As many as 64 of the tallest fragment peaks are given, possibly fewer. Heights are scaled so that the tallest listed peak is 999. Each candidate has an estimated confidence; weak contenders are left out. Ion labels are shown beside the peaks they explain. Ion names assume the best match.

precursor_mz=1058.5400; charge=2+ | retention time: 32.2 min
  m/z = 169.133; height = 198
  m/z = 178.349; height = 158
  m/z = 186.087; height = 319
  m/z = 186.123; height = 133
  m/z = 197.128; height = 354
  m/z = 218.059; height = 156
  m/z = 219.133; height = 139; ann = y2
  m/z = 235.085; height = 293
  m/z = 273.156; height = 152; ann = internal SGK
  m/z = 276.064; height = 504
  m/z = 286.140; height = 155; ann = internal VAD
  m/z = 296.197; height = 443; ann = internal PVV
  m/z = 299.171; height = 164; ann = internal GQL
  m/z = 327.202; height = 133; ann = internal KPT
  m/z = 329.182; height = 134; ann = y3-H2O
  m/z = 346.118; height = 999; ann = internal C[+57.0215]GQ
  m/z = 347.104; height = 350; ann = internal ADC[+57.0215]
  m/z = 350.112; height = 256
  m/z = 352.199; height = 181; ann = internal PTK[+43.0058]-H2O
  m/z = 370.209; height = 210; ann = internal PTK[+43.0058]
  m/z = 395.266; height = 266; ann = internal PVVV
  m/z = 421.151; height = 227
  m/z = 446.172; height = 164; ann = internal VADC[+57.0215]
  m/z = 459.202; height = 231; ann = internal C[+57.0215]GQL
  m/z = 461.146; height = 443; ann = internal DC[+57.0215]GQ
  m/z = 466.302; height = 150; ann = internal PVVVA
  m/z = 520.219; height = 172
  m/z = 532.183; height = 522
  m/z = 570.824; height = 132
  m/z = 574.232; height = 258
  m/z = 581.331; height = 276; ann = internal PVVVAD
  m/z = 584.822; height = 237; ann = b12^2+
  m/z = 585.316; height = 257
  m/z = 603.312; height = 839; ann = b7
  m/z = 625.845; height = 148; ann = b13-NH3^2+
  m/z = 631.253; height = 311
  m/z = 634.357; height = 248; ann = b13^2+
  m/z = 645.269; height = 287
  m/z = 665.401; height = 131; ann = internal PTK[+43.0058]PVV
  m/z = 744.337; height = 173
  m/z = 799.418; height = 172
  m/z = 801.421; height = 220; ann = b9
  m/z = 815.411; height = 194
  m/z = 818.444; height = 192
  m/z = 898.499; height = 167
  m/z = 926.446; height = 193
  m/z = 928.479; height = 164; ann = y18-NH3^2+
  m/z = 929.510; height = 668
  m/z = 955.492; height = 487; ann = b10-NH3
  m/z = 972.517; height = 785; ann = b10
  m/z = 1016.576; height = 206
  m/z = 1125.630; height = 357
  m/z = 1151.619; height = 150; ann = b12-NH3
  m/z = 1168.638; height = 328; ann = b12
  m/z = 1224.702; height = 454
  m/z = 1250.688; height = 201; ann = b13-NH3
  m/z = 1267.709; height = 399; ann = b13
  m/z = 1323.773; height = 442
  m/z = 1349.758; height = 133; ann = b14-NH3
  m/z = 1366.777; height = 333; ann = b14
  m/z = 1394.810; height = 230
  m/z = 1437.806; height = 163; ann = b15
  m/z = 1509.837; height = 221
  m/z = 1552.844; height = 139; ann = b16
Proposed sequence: VGSSSGKPTK[+43.0058]PVVVADC[+57.0215]GQLS (about even, 40%); another sequence or form (about even, 60%)
Measured neutral mass: 2115.065 Da

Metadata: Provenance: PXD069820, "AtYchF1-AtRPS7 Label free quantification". The specimen is from Arabidopsis thaliana. The digest was prepared with trypsin. Spectra from Orbitrap Fusion Lumos, fragmentation method HCD.